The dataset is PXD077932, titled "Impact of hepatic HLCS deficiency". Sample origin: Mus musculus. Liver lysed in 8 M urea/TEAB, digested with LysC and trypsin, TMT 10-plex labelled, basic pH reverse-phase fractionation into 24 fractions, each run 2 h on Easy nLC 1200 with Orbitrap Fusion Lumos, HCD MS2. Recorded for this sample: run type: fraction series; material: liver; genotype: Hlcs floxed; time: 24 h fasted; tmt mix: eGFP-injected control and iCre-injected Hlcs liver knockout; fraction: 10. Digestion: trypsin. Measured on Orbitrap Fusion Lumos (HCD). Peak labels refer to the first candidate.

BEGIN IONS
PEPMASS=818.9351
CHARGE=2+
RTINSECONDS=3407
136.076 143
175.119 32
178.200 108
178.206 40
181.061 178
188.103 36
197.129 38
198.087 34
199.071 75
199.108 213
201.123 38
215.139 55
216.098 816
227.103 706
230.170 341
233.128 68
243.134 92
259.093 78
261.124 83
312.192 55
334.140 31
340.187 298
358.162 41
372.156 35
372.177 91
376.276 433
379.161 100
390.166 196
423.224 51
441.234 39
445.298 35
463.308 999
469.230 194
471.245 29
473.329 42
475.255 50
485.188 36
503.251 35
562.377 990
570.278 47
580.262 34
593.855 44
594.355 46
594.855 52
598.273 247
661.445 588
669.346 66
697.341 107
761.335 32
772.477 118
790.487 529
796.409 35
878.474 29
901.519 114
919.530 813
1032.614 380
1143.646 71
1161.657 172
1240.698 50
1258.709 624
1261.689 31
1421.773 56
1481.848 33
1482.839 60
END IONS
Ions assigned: {"immonium Y": 136.076, "a2+": 188.103, "b2-H2O+": 198.087, "b2-NH3+": 199.071, "PE-CO internal": 199.108, "EI-CO internal": 215.139, "b2+": 216.098, "PE internal": 227.103, "cleaved tag": 230.170, "YP-CO internal": 233.128, "EI internal": 243.134, "EE internal": 259.093, "YP internal": 261.124, "PEI internal": 340.187, "EEV internal": 358.162, "YPE-H2O internal": 372.156, "EIE internal": 372.177, "y1+": 376.276, "b3+": 379.161, "YPE internal": 390.166, "y2-H2O+": 445.298, "y2+": 463.308, "PEIE internal": 469.230, "IEEV internal": 471.245, "YPEI internal": 503.251, "y3+": 562.377, "PEIEE internal": 598.273, "y4+": 661.445, "PEIEEV internal": 697.341, "y5-H2O+": 772.477, "y5+": 790.487, "y6-H2O+": 901.519, "y6+": 919.530, "y7+": 1032.614, "y8-H2O+": 1143.646, "y8+": 1161.657, "y9-H2O+": 1240.698, "y9+": 1258.709, "y10+": 1421.773}
Best match: SQYPEIEEVVSK[TMT6plex]
Posterior probability: 99%
Could also be: none in contention
Modifications: a TMT 6/10/11-plex tag on K12 | Calculated monoisotopic mass: 1635.8559 Da | Precursor mass error: -0.1 ppm | Intensity explained: 89% | Bond coverage: 10 of 11 | Source protein: NADH dehydrogenase [ubiquinone] 1 alpha subcomplex assembly factor 4 (Ndufaf4, Q9D1H6) | Protein positions: 45-56 | Protein's organism: Mus musculus | Residues the ladder does not order: S1-Q2